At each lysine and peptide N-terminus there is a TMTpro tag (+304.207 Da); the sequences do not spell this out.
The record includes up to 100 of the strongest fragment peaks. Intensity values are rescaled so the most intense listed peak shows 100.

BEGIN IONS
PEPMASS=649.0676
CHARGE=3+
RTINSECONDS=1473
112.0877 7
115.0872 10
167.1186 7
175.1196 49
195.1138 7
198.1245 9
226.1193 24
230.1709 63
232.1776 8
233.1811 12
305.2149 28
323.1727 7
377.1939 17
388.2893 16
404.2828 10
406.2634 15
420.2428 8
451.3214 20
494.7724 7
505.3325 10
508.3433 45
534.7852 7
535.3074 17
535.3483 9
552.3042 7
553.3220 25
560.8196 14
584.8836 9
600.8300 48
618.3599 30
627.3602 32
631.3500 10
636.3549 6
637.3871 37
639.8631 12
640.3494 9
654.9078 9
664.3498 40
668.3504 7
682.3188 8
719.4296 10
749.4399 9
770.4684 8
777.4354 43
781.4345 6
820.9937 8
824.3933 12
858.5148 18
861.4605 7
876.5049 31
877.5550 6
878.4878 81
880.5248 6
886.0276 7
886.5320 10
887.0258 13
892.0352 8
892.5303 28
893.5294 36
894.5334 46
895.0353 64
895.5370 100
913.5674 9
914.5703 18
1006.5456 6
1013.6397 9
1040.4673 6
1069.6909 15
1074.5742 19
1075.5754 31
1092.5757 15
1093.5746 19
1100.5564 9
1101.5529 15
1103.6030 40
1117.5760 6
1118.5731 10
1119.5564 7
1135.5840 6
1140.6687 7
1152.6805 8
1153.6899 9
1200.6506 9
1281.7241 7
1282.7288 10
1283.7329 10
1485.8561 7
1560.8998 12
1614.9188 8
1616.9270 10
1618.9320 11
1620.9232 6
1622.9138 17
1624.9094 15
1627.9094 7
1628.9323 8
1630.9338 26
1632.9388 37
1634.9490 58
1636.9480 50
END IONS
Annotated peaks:
305.21	intact tag
406.26	b(1)
451.32	y(1)
508.34	y(2)
535.31	b(2)
535.35	y(4)²⁺
584.88	y(5)²⁺
636.35	a(3)
637.39	y(3)
654.91	b(6)²⁺
664.35	b(3)
719.43	b(7)²⁺
749.44	a(4)
770.47	y(8)²⁺
777.44	b(4)
876.50	b(5)
1069.69	y(4)
Assignment: TEEIVKEGK 99%
Molecular formula: C68[13C]21H152N14[15N]6O26 | Calculated mass: 1944.1713 Da | Share of listed intensity explained: 19% | Bonds covered: 8 of 8 | Measured neutral mass: 1944.181 Da | Stretches of unproven order: none

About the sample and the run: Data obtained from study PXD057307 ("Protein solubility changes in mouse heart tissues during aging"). Biological source: Mus musculus. Proteolysis: trypsin. Fragmentation was carried out by HCD, with Q Exactive HF as the instrument.